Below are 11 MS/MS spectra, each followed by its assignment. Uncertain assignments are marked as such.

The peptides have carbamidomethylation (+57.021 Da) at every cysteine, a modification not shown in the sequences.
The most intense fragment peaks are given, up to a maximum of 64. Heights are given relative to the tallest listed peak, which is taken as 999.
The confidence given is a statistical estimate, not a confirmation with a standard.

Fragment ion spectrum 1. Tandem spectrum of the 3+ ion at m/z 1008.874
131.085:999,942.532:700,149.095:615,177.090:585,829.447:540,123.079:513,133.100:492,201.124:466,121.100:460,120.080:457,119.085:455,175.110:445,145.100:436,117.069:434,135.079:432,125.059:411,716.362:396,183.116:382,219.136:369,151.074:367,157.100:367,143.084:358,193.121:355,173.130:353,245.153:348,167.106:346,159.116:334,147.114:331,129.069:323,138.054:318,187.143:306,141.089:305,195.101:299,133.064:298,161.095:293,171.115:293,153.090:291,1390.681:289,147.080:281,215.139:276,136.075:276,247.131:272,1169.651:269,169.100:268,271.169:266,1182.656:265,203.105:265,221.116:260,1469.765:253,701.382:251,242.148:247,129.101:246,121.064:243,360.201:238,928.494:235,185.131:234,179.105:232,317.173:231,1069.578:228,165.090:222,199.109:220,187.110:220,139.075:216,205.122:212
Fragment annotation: 942.532 y8, 829.447 y7, 716.362 y6, 187.143 a2, 215.139 b2, 1169.651 y10, 1182.656 b10, 1469.765 y13, 360.201 y3, 1069.578 b9
Peptide call: TIEELQNKILTATVDNANILLQIDNAR isolated at M+1
Estimated confidence: 35%
Other contenders: TIEELQNKILTATVDN(+0.98)ANILLQIDNAR [20%]

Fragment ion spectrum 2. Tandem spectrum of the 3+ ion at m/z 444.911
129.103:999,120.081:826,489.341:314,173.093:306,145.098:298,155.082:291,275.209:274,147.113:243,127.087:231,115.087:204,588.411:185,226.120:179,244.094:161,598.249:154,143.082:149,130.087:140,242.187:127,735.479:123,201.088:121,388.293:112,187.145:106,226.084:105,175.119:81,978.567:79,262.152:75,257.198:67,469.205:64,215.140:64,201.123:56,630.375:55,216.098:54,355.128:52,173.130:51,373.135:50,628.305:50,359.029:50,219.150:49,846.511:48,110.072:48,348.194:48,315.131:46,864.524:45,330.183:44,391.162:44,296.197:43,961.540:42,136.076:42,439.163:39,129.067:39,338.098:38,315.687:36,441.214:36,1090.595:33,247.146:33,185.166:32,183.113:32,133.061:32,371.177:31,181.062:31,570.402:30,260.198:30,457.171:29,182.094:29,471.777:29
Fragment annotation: nothing assigned
Peptide call: no reliable match

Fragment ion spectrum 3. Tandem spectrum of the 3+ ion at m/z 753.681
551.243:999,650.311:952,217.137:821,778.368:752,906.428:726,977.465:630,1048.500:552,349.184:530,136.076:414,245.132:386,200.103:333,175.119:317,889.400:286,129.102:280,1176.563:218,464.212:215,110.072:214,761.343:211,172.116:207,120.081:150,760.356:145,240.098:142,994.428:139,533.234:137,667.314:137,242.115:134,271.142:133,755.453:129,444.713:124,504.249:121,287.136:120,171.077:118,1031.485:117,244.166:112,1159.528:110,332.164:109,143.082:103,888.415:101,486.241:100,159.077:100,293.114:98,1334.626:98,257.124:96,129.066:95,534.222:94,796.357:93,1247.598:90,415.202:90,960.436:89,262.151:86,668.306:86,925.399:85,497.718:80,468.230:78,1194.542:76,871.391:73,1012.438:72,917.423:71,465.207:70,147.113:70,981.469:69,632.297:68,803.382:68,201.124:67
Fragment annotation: 551.243 y5, 650.311 y6, 217.137 a2, 778.368 y7, 906.428 y8, 977.465 y9, 1048.500 y10, 349.184 y3, 136.076 imm. Y, 245.132 b2, 200.103 AQ internal, 175.119 y1, 889.400 y8-17, 1176.563 y11, 464.212 y4, 761.343 y7-17, 760.356 y7-18, 994.428 b9-18, 533.234 y5-18, 667.314 b6, 271.142 AQA internal, 444.713 y8-18^2, 504.249 b5, 287.136 SAQ internal, 1031.485 y10-17, 1159.528 y11-17, 332.164 b3, 143.082 AA internal, 888.415 y8-18, 486.241 b5-18, 159.077 SA internal, 293.114 YE internal, 1334.626 y13, 257.124 QQ internal, 534.222 y5-17, 796.357 b7, 1247.598 y12, 415.202 b4-18, 960.436 y9-17, 262.151 y2, 925.399 b8, 1012.438 b9, 632.297 y6-18, 201.124 LS internal
Peptide call: MLSTAYEQ(+0.98)SAQAAQQVSDSSR
Estimated confidence: 90%
Other contenders: MLSTAYEQSAQAAQQVSDSSR isolated at M+1 [5%]
Bond coverage: 18 of 20
Taxon: Homo sapiens
Residues whose order the peaks leave open: M1-L2, T4-A5

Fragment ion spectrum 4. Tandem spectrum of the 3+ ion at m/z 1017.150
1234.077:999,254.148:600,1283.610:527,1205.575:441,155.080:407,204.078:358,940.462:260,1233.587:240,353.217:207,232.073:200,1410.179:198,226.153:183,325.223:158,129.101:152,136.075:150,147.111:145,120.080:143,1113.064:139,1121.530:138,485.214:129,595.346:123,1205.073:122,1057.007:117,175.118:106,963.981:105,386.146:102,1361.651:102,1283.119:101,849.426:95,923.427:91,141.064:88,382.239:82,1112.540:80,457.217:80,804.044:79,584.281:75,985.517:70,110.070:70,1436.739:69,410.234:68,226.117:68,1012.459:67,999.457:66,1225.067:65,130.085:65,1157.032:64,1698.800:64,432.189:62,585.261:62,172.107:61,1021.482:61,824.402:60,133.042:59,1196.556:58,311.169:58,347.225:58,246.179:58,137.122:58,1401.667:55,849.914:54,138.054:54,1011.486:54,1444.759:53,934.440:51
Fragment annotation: 254.148 PGV internal, 204.078 a2, 1233.587 y22^2, 353.217 PGVV internal, 232.073 b2, 129.101 y1-18, 147.111 y1, 120.080 imm. F, 485.214 b5, 595.346 y5, 1205.073 y21^2, 386.146 b4, 1283.119 y23^2, 849.426 y14^2, 457.217 a5, 584.281 b6, 410.234 PGVVG internal, 226.117 APG internal, 1225.067 y22-17^2, 130.085 y1-17, 824.402 y7, 133.042 a1, 1196.556 y21-17^2, 347.225 y3, 246.179 y2
Peptide call: CAPGVVGPAEADIDFDIIRNDNDTFTVK
Estimated confidence: 90%
Bond coverage: 11 of 27
Residues whose order the peaks leave open: C1-A2, P3-G4, P8-D14, F15-D21, N22-D23, T24-F25

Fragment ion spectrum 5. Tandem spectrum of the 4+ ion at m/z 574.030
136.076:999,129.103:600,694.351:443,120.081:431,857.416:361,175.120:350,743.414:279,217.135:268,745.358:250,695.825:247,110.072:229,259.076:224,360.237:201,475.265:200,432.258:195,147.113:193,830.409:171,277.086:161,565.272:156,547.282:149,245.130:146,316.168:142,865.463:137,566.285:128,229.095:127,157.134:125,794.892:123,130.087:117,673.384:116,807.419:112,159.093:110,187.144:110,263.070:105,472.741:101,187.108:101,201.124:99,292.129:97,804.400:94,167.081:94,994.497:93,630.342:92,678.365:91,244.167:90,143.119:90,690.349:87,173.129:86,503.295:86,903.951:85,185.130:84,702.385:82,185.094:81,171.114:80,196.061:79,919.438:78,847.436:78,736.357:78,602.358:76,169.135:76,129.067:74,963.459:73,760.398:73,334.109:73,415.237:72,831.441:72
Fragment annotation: 136.076 imm. Y, 120.081 imm. F, 175.120 y1, 217.135 PF-28 internal, 745.358 y13^2, 695.825 y12^2, 110.072 imm. H, 259.076 b2-18, 360.237 y3, 475.265 y4, 830.409 y15^2, 277.086 b2, 245.130 PF internal, 316.168 PFA internal, 865.463 y7, 566.285 y9^2, 794.892 y14^2, 159.093 y4^3, 292.129 YQ internal, 804.400 b7, 994.497 y8, 143.119 AV-28 internal, 903.951 y16^2, 171.114 AV internal, 736.357 y13-18^2, 415.237 PFAV internal
Peptide call: EM(+15.99)IPFAVVGSDHEYQVN(+0.98)GKR
Estimated confidence: 99%
Bond coverage: 12 of 19
Taxon: Homo sapiens
Residues whose order the peaks leave open: E1-M2, I3-P4, G9-D11, Y14-V16, G18-K19

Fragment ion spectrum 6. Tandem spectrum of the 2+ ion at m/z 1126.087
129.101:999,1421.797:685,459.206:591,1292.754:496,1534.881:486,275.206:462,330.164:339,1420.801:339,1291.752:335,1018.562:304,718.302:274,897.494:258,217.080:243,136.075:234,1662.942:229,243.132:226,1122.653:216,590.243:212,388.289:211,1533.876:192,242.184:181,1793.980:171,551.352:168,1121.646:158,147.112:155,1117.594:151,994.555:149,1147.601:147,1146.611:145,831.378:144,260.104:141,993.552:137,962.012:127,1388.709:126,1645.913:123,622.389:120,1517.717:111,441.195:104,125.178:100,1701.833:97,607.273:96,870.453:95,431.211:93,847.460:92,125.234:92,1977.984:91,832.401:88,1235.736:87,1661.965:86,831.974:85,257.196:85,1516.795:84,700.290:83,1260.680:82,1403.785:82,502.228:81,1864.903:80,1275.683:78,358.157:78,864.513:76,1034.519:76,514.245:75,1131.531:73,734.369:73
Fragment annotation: 129.101 y1-18, 459.206 b4, 275.206 y2, 330.164 b3, 718.302 b6, 217.080 b2, 136.075 imm. Y, 590.243 b5, 388.289 y3, 551.352 y4, 147.112 y1, 994.555 y8+i, 831.378 b7, 993.552 y8, 622.389 y5, 441.195 b4-18, 431.211 a4, 257.196 y2-18, 700.290 b6-18, 1260.680 y11-17, 502.228 LEMQ internal, 358.157 DLE internal, 864.513 y7
Peptide call: TDLEMQIE(+14.02)GLNEELAYLKK
Estimated confidence: 85%
Bond coverage: 13 of 18
Taxon: Homo sapiens
Residues whose order the peaks leave open: T1-D2, E8-N11, E13-L14

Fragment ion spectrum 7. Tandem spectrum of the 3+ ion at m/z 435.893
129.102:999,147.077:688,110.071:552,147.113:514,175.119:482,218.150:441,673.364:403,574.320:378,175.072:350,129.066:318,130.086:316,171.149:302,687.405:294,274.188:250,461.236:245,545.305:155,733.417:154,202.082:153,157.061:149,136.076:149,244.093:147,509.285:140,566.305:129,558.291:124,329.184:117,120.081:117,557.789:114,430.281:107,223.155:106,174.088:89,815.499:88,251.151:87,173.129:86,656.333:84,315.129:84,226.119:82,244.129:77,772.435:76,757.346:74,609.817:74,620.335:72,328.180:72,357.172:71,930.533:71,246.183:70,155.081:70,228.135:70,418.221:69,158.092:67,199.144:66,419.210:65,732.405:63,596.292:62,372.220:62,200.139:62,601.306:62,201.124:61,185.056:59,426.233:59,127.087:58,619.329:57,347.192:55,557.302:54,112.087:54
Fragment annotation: 129.102 y1-18, 147.077 a2, 147.113 y1, 218.150 y2, 574.320 y5, 175.072 b2, 130.086 y1-17, 687.405 y6, 461.236 y4, 202.082 SN internal, 157.061 b2-18, 244.093 NE internal, 509.285 y9^2, 566.305 y10^2, 558.291 y10-17^2+i, 329.184 y3-18, 557.789 y10-17^2, 174.088 SN-28 internal, 815.499 y7, 315.129 NEA internal, 244.129 DK internal, 609.817 y11^2, 930.533 y8, 228.135 LN internal, 200.139 y2-18, 601.306 y11-17^2, 201.124 y2-17, 347.192 y3
Peptide call: SSNSDKLLNEAK
Estimated confidence: 99%
Bond coverage: 11 of 11
Taxon: Homo sapiens
Residues whose order the peaks leave open: none

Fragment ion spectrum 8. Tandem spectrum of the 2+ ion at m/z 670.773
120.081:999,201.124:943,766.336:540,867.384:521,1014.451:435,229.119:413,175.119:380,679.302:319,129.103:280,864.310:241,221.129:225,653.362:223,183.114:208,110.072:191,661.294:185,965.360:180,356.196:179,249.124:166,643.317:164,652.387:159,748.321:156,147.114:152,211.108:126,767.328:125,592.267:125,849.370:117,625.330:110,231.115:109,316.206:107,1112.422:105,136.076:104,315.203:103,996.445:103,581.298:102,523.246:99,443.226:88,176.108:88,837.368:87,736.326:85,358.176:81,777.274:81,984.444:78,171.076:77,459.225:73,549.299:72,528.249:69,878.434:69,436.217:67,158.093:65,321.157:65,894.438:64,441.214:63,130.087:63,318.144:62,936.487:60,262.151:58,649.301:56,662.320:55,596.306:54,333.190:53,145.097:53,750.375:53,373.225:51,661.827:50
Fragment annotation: 120.081 imm. F, 201.124 a2, 766.336 y8-98, 867.384 y9-98, 1014.451 y10-98, 229.119 b2, 175.119 y1, 679.302 y7-98, 864.310 y8, 221.129 FT-28 internal, 965.360 y9, 249.124 FT internal, 211.108 b2-18, 592.267 y6-98, 231.115 FT-18 internal, 1112.422 y10, 523.246 y5, 358.176 b3-18, 777.274 y7, 459.225 b4-18, 436.217 y4, 158.093 y1-17, 262.151 y2
Peptide call: EVFTSSS(+79.97)SSSSR
Estimated confidence: 85%
Other contenders: EVFTSS(+79.97)SSSSSR [10%]; EVFTSSSS(+79.97)SSSR [5%]
Bond coverage: 8 of 11
Taxon: Homo sapiens
Residues whose order the peaks leave open: E1-V2, S6-S7

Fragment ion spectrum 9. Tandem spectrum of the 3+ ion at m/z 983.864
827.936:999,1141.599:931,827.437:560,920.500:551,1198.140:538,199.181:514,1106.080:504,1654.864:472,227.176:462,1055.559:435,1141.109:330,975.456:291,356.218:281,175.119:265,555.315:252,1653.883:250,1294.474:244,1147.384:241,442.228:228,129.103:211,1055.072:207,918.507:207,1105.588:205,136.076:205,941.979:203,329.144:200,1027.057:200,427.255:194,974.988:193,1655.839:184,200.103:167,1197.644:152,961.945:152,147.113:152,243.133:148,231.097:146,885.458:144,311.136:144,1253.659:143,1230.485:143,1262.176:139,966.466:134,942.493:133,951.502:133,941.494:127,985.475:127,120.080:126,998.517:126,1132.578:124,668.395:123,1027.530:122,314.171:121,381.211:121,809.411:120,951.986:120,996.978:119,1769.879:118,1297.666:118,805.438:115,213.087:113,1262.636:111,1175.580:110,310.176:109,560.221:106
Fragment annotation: nothing assigned
Peptide call: unidentified

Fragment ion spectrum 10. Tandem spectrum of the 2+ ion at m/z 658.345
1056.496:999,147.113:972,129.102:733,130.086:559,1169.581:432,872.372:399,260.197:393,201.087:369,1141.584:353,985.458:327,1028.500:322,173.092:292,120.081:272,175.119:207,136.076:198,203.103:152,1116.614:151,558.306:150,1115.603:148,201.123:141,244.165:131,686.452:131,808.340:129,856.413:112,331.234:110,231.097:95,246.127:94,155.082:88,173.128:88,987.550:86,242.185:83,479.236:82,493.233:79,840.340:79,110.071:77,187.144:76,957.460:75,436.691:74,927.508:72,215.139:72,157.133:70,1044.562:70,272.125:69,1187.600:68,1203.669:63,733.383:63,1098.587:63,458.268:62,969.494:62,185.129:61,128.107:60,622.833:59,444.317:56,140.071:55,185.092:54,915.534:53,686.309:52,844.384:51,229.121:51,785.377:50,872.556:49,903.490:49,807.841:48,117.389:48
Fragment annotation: 1056.496 b10, 147.113 y1, 129.102 y1-18, 130.086 y1-17, 1169.581 b11, 872.372 b8, 260.197 y2, 201.087 b2, 1141.584 a11, 985.458 b9, 1028.500 a10, 173.092 a2, 1116.614 y10+i, 558.306 y10^2, 1115.603 y10, 331.234 y3, 242.185 y2-18, 493.233 b9^2, 957.460 a9, 436.691 b8^2, 157.133 LA-28 internal, 1044.562 y9, 272.125 b3, 1098.587 y10-17, 458.268 y8^2, 185.129 LA internal, 622.833 y11^2, 444.317 y4, 915.534 y8, 686.309 b6, 844.384 a8
Peptide call: AEAEERGELALK
Estimated confidence: 99%
Bond coverage: 9 of 11
Taxon: Homo sapiens
Residues whose order the peaks leave open: E5-R6, G7-E8

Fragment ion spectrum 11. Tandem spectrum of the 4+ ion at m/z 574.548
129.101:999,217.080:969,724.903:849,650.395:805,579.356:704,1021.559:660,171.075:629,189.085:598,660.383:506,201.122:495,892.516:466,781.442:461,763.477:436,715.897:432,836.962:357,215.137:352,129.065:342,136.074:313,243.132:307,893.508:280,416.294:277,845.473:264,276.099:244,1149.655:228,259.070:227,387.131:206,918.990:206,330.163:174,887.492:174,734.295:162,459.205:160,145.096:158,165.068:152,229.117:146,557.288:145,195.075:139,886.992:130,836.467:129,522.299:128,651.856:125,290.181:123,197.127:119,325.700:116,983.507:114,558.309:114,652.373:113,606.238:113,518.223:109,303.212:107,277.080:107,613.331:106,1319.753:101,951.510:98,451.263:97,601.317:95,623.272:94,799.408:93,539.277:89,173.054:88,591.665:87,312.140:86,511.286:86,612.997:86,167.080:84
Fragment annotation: 129.101 y1-18, 217.080 b2, 724.903 y12^2, 650.395 y5, 579.356 y4, 1021.559 y8, 189.085 a2, 660.383 y11^2, 201.122 DL-28 internal, 892.516 y7, 781.442 y13^2, 763.477 y6, 715.897 y12-18^2, 836.962 y14-17^2, 215.137 LE-28 internal, 136.074 imm. Y, 243.132 LE internal, 416.294 y3, 845.473 y14^2, 276.099 M(+15.99)Q internal, 1149.655 y9, 918.990 y15^2, 330.163 b3, 887.492 y15-64^2+i, 734.295 b6, 459.205 b4, 229.117 DL internal, 886.992 y15-64^2, 836.467 y14-18^2, 651.856 y11-17^2, 290.181 y4^2, 325.700 y5^2, 983.507 y16^2, 606.238 b5, 613.331 y15^3+i, 1319.753 y11, 951.510 y16-64^2, 511.286 y8^2, 612.997 y15^3
Peptide call: TDLEM(+15.99)QIEGLKEELAYLK(+27.99)K
Estimated confidence: 80%
Other contenders: TDLEM(+15.99)QIEGLKEELAYLRK [5%]

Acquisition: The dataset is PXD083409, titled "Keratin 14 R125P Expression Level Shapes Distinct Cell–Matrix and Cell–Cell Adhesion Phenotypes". Origin (species): Homo sapiens. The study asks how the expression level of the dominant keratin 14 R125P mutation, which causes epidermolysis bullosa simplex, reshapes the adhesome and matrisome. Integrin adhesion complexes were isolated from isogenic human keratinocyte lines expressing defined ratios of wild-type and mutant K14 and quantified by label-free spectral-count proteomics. Cleavage enzyme: trypsin. MS/MS acquired on Q Exactive HF.